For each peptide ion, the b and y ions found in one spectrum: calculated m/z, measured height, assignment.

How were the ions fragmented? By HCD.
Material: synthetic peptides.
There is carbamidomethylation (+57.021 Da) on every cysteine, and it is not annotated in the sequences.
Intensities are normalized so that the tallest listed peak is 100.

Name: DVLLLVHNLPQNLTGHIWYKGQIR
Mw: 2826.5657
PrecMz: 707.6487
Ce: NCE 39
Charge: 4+
moz: [175.12, 215.10, 288.20, 301.19, 328.19, 416.26, 441.27, 473.28, 475.76, 532.31, 554.35, 600.84, 601.38, 604.33, 629.35, 653.42, 679.87, 725.72, 736.41, 764.44, 790.48, 793.43, 857.46, 904.53, 905.99, 950.52, 962.53, 1017.61, 1019.55, 1063.60, 1088.08, 1200.66, 1257.69, 1358.73, 1471.82, 1585.86, 1810.97]
relInt: [23, 100, 5, 1, 53, 4, 18, 38, 4, 6, 8, 8, 25, 3, 7, 4, 13, 5, 4, 36, 4, 10, 3, 11, 27, 65, 6, 8, 5, 25, 2, 7, 12, 12, 2, 3, 2]
label: ["y1", "b2", "y2", "y5(2+)", "b3", "y3", "b4", "y4", "y7(2+)", "y8(2+)", "b5", "y9(2+)", "y5", "y15(3+)", "y10(2+)", "b6", "y11(2+)", "y18(3+)", "y12(2+)", "y6", "b7", "y13(2+)", "y14(2+)", "b8", "y15(2+)", "y7", "y16(2+)", "b9", "y17(2+)", "y8", "y18(2+)", "y9", "y10", "y11", "y12", "y13", "y15"]

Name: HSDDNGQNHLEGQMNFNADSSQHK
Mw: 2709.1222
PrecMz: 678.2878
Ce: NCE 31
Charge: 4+
moz: [147.11, 225.10, 284.17, 293.65, 340.13, 345.16, 386.68, 443.70, 455.15, 499.26, 503.19, 517.24, 521.88, 559.73, 586.29, 608.92, 624.26, 652.77, 701.32, 703.81, 716.80, 772.36, 782.32, 839.34, 853.38, 868.32, 886.40, 912.87, 1005.38, 1033.47, 1118.46, 1147.51]
relInt: [11, 13, 14, 5, 2, 3, 6, 4, 8, 7, 18, 5, 2, 12, 29, 9, 33, 30, 38, 5, 100, 44, 36, 47, 3, 8, 39, 7, 3, 11, 3, 5]
label: ["y1", "b2", "y2", "y5(2+)", "b3", "y9(3+)", "y7(2+)", "y8(2+)", "b4", "y4", "b9(2+)", "y9(2+)", "b14(3+)", "b10(2+)", "y5", "b16(3+)", "b11(2+)", "b12(2+)", "y6", "y12(2+)", "b13(2+)", "y7", "b14(2+)", "b15(2+)", "y15(2+)", "b8", "y8", "b16(2+)", "b9", "y9", "b10", "y10"]

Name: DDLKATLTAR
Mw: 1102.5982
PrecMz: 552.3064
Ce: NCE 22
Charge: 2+
moz: [175.12, 231.06, 246.16, 344.15, 347.20, 380.74, 437.28, 460.29, 472.24, 494.79, 561.34, 632.37, 644.33, 760.47]
relInt: [3, 3, 1, 6, 4, 19, 100, 4, 4, 20, 16, 42, 2, 9]
label: ["y1", "b2", "y2", "b3", "y3", "y7(2+)", "y8(2+)", "y4", "b4", "y9(2+)", "y5", "y6", "b6", "y7"]